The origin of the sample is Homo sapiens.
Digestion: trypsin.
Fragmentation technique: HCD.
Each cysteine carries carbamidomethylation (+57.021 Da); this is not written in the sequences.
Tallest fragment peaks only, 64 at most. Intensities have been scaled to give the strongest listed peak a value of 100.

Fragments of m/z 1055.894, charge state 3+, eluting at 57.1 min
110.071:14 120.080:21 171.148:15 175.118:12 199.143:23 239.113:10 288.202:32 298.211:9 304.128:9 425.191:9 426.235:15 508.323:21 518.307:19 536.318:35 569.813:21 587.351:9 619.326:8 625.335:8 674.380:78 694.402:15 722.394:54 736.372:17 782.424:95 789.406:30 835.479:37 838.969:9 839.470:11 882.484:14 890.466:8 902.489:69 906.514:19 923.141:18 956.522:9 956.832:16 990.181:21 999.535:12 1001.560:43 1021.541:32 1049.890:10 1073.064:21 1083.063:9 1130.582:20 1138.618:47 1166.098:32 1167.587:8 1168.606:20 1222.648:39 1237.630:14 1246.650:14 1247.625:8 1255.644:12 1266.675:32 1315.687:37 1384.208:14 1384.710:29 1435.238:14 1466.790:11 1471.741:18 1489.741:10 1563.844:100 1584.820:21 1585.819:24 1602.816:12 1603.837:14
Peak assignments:
175.12: y(1)
288.20: y(2)
587.35: y(5)
674.38: y(6)
789.41: y(7)
902.49: y(8)
1001.56: y(9)
1138.62: y(10)
569.81: y(10) 2+
1266.68: y(11)
1466.79: y(13)
1563.84: y(14)
782.42: y(14) 2+
838.97: y(15) 2+
882.48: y(16) 2+
999.54: y(18) 2+
1073.06: y(19) 2+
1130.58: y(20) 2+
1166.10: y(21) 2+
1222.65: y(22) 2+
1315.69: y(23) 2+
1384.21: y(24) 2+
199.14: b(2)
298.21: b(3)
536.32: b(5)
722.39: b(6)
835.48: b(7)
906.51: b(8)
1021.54: b(9)
1168.61: b(10)
1255.64: b(11)
1489.74: b(13)
1602.82: b(14)
1083.06: b(19) 2+
1246.65: b(22) 2+
518.31: b(5)-H2O
1237.63: b(11)-H2O
619.33: b(11)-H2O 2+
1384.71: b(12)-H2O
1471.74: b(13)-H2O
736.37: b(13)-H2O 2+
1584.82: b(14)-H2O
171.15: a(2)
508.32: a(5)
694.40: a(6)
1049.89: precursor-H2O 3+
239.11: TH internal
425.19: THW internal
426.24: PSIQ internal
110.07: Imm-H
120.08: Imm-F
839.47: y(15) 2+ iso1
1585.82: b(14)-H2O iso1
Peptide call: VVVTHWLADFSFSLPSIQHVIDSGLELR
Certainty: very high
Modified residues: none
Molecular formula: C147H225N37O41
Calculated monoisotopic mass: 3164.6659 Da
Organism: Homo sapiens
Stretches of unproven order: S16-I17, G24-E26